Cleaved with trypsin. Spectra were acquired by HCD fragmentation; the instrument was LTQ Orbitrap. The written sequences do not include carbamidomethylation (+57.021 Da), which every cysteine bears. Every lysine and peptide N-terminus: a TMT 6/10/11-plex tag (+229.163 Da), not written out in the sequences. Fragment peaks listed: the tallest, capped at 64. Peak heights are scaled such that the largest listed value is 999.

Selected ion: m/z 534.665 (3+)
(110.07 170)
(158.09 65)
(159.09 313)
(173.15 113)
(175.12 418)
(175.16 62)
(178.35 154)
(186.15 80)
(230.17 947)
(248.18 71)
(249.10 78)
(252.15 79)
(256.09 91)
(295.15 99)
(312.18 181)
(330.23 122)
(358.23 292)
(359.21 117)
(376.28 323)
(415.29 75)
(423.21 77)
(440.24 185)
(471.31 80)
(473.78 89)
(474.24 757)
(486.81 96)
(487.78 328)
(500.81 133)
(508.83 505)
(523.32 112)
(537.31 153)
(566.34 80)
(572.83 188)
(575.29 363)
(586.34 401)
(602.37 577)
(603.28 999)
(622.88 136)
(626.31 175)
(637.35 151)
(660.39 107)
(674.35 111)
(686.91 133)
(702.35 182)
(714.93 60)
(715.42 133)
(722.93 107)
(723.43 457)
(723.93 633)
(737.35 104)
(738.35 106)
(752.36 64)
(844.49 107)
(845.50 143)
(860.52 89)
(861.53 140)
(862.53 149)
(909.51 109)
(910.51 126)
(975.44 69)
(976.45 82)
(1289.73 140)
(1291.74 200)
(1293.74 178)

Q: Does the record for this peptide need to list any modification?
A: Modifications to report: none.

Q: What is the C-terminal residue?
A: K = lysine.

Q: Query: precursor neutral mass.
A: 1600.973 Da, from (m/z − 1.00728) × 3.

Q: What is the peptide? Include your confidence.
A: QIDGKPEK (98%)

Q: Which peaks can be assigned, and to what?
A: whole tag at 230.17, a1 at 330.23, b1 at 358.23, y1 at 376.28, b2 at 471.31, b5²⁺ at 500.81, y5²⁺ at 508.83, y6²⁺ at 566.34, b3 at 586.34, y3 at 602.37, y7²⁺ at 622.88

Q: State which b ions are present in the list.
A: b1, b2, b3 and b5.